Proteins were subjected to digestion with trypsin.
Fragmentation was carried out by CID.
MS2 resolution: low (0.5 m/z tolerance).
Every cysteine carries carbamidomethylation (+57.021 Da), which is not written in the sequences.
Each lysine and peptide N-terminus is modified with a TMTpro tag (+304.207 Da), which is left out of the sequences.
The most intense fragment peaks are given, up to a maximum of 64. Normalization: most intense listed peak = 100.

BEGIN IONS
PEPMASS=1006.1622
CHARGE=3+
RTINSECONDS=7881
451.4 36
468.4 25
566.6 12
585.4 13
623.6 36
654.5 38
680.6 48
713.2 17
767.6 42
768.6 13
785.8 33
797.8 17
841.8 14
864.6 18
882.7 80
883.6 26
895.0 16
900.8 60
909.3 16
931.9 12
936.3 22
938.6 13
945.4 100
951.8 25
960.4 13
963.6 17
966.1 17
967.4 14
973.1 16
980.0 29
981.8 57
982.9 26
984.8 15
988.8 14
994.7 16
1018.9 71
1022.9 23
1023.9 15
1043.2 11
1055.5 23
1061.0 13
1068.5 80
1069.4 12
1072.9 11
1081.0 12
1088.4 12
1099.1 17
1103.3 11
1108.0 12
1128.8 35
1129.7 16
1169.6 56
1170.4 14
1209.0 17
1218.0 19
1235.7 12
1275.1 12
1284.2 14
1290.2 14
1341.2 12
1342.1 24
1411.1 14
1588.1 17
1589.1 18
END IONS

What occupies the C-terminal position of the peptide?
It is lysine (K).

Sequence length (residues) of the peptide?
Length: 22 residues.

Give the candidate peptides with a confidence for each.
YWPSLAGEDTYTEAFVDSGGDK (confidence 99%)

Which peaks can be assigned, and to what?
| m/z | ion |
|---|---|
| 451.4 | y1+ |
| 566.6 | y2+ |
| 623.6 | y3+ |
| 680.6 | y4+ |
| 767.6 | y5+ |
| 882.7 | y6+ |
| 981.8 | y7+ |
| 1128.8 | y8+ |
| 468.4 | b1+ |
| 654.5 | b2+ |
| 951.8 | b5+ |
| 1022.9 | b6+ |
| 1209.0 | b8+ |
| 1588.1 | b11+ |
| 945.4 | b14++ |
| 1018.9 | b15++ |
| 1068.5 | b16++ |
| 864.6 | y6-H2O+ |
| 963.6 | y7-H2O+ |
| 785.8 | b11-H2O++ |
| 900.8 | b13-H2O++ |
| 936.3 | b14-H2O++ |
| 768.6 | y5+ 13C |
| 883.6 | y6+ 13C |
| 982.9 | y7+ 13C |
| 1023.9 | b6+ 13C |
| 1129.7 | y8+ 13C |
| 1589.1 | b11+ 13C |

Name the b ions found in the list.
b1, b2, b5, b6, b8, b11, b14, b15 and b16.

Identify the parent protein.
Nuclear pore complex protein Nup133 (NUP133, Q8WUM0), residues 186 to 207.

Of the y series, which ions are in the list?
y1, y2, y3, y4, y5, y6, y7 and y8.